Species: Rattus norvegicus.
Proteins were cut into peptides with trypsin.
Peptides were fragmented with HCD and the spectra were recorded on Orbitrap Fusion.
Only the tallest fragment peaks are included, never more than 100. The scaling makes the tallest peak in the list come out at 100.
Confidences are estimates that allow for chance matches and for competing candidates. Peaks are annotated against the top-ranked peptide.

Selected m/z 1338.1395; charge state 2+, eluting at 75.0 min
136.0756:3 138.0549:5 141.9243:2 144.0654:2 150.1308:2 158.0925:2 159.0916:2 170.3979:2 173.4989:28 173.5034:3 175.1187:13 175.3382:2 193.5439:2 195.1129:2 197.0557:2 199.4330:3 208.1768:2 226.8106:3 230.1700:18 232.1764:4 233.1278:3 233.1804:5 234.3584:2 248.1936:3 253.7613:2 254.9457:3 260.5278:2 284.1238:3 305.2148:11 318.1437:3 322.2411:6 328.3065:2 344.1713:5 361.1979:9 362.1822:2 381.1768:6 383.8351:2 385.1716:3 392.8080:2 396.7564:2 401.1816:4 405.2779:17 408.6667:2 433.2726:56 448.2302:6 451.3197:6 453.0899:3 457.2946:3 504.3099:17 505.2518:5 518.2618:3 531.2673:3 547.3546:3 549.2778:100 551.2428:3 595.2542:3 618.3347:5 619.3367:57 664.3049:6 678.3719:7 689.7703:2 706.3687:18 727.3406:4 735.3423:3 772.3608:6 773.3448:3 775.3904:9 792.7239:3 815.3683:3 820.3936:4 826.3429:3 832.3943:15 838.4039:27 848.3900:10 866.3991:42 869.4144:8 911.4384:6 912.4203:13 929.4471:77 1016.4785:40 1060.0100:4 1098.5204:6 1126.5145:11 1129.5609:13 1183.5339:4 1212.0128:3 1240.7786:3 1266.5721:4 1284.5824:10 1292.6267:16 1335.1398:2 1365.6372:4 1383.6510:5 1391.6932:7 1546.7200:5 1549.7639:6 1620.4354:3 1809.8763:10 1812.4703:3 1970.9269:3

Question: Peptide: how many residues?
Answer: Residues: 21.

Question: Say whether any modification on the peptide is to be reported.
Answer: Yes; a TMTpro tag on the N-terminus and carbamidomethylation on C5.

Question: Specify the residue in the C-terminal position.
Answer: R = arginine.

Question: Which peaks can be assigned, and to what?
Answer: 175.12 = y1 +R | 361.20 = y2 +W | 448.23 = y3 +S | 549.28 = y4 +T | 664.30 = y5 +D | 735.34 = y6 +A | 832.39 = y7 +P | 929.45 = y8 +P | 1016.48 = y9 +S | 1129.56 = y10 +L | 1292.63 = y11 +Y | 1391.69 = y12 +V | 1549.76 = y14 +GT | 775.39 = y14^2 | 1809.88 = y16 +PY | 433.27 = b1 +[+304.2071]-Q | 504.31 = b2 +A | 619.34 = b3 +D | 706.37 = b4 +S | 866.40 = b5 +C[+57.0215] | 1126.51 = b7 +PY | 1183.53 = b8 +G | 1284.58 = b9 +T | 1383.65 = b10 +V | 1546.72 = b11 +Y | 158.09 = y1-NH3 | 344.17 = y2-NH3 | 531.27 = y4-H2O | 815.37 = y7-NH3 | 911.44 = y8-H2O | 912.42 = y8-NH3 | 848.39 = b5-H2O | 1266.57 = b9-H2O | 1365.64 = b10-H2O | 405.28 = a1 | 678.37 = a4 | 838.40 = a5 | 1098.52 = a7 | 195.11 = internal-PP | 284.12 = internal-PAD | 318.14 = internal-PYG | 381.18 = internal-PPAD | 385.17 = internal-PADT | 518.26 = internal-PYGTV | 136.08 = Y immonium | 159.09 = W immonium | 305.21 = intact tag

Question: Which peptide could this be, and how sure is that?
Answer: {"[+304.2071]-QADSC[+57.0215]PYGTVYLSPPADTSWR": 0.99}

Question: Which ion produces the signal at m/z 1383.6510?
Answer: m/z 1383.6510 is assigned as b10, that is, the first 10 residues (QADSCPYGTV), charge 1+.